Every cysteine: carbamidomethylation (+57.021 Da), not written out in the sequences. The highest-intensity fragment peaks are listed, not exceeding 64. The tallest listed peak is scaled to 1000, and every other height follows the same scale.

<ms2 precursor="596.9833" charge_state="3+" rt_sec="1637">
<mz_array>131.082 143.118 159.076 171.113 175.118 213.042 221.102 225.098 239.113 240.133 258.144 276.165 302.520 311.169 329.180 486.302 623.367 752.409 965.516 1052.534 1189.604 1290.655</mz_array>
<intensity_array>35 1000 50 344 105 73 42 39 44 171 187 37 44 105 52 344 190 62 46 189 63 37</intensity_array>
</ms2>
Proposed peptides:
#1 AVSAVATHSNVEHPLTR, probability 99%
Modified residues: none | Elemental formula: C76H125N25O25 | Theoretical neutral mass: 1787.9278 Da | Precursor error: +0.1 ppm | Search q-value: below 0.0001 | Order not fixed by the main ion series: A1-V2, V5-A6, N10-V11, P14-L15
Peaks accounted for:
143.118,a2
171.113,b2
486.302,y4
623.367,y5
1052.534,y9
258.144,b3
240.133,b3-H2O
311.169,b4-H2O
175.118,y1
1189.604,y10
752.409,y6
329.180,b4
159.076,internal SA
965.516,y8
239.113,internal TH
221.102,internal TH-H2O
225.098,internal HS
1290.655,y11
276.165,y2
131.082,internal SA-CO

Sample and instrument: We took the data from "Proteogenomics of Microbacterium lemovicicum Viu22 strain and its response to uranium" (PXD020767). The sample originates from Microbacterium sp. LEw-1055. Sample details: strain: Viu22. enzyme=trypsin. Analysis was carried out on Q Exactive HF.